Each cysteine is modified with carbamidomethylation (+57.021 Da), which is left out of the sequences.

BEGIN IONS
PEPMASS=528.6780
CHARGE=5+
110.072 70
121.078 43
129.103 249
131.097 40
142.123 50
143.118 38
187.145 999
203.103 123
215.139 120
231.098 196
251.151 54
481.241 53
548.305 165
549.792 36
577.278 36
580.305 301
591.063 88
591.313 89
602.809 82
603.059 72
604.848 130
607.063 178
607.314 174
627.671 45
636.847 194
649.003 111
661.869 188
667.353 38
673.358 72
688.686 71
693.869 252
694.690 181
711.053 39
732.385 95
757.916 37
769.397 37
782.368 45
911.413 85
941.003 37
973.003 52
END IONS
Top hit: unidentified
Observed mass: 2638.354 Da

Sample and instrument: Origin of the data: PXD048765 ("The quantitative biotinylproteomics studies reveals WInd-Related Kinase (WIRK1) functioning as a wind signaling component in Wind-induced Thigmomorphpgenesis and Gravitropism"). This sample is of Arabidopsis thaliana origin. Recorded for this sample: material: aerial parts; treatment: wind 4 m/s for 5 min; genotype: MKK2-TurboID transgenic. Tandem mass spectra were obtained on Orbitrap Fusion Lumos.